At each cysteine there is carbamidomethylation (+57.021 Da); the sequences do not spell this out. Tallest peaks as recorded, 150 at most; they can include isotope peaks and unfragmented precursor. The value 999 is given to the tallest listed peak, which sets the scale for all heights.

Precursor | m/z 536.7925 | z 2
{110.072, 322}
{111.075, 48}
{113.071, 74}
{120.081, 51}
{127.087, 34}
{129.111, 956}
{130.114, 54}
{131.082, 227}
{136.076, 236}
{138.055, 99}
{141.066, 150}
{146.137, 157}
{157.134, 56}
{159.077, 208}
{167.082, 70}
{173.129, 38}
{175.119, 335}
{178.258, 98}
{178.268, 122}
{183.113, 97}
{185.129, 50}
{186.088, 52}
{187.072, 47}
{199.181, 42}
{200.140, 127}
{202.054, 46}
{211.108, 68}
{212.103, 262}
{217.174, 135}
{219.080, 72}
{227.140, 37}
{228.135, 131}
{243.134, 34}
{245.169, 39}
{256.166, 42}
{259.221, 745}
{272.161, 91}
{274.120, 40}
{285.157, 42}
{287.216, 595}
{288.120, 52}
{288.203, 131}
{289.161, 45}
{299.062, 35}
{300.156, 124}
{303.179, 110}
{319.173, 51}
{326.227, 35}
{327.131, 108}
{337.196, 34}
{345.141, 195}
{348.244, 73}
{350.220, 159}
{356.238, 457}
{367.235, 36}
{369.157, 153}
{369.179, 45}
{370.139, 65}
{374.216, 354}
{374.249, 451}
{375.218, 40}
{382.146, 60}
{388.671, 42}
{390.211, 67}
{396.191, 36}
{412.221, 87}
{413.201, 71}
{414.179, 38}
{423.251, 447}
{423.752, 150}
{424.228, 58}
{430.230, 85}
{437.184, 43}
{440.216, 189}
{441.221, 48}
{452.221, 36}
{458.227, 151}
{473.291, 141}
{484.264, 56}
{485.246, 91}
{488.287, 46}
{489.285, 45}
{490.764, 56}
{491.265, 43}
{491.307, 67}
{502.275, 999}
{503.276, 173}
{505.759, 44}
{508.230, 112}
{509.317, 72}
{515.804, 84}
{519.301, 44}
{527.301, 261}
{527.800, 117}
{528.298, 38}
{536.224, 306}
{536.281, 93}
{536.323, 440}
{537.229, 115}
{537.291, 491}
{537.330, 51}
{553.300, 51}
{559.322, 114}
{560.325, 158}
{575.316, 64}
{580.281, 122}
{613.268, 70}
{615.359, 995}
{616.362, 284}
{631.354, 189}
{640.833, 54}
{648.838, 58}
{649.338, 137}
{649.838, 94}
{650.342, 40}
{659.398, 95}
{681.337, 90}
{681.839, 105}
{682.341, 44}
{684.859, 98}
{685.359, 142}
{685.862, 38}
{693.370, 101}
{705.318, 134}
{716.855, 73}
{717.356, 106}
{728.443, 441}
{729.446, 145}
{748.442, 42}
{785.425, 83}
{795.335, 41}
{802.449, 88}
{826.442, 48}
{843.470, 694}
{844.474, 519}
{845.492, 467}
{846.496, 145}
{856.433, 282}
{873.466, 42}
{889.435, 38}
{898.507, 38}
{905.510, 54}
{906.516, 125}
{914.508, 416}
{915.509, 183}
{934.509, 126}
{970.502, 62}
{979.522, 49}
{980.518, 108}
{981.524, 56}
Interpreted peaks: 175.119 y(1), 303.179 y(2), 374.216 y(3), 502.275 y(4), 615.359 y(5), 728.443 y(6), 843.470 y(7), 914.508 y(8), 159.077 b(2), 345.141 b(4), 458.227 b(5), 484.264 y(4)-H2O, 485.246 y(4)-NH3, 826.442 y(7)-NH3, 141.066 b(2)-H2O, 212.103 b(3)-H2O, 327.131 b(4)-H2O, 440.216 b(5)-H2O, 553.300 b(6)-H2O, 131.082 a(2), 430.230 a(5), 288.120 internal-TAN[Deamidated], 300.156 internal-AN[Deamidated]L, 375.218 y(3) iso1, 441.221 b(5)-H2O iso1, 503.276 y(4) iso1, 616.362 y(5) iso1, 729.446 y(6) iso1, 844.474 y(7) iso1, 915.509 y(8) iso1
Proposed peptide: GTAN[Deamidated]LIQAQR, probability 0.99
PTMs: deamidation on N4
Theoretical neutral mass: 1071.5673 Da
Error: +3.0 ppm
Explained intensity: 35%
Bond coverage: 8 of 9
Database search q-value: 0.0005
Species: Rhizobium etli
Precursor neutral mass: 1071.570 Da
Order taken from the database: G1-T2

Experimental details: Material from Rhizobium etli CFN 42 was analysed. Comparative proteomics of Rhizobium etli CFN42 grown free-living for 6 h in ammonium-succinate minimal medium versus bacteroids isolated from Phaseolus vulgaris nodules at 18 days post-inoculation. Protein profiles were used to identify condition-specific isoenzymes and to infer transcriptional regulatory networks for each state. Sample conditions: strain: CFN42; material: free-living cells; setting: free-living culture; time: 6 h growth; medium: minimal medium with ammonium chloride and succinate. The enzyme used for digestion was trypsin. The peptide ions were fragmented by HCD; the mass spectrometer was LTQ.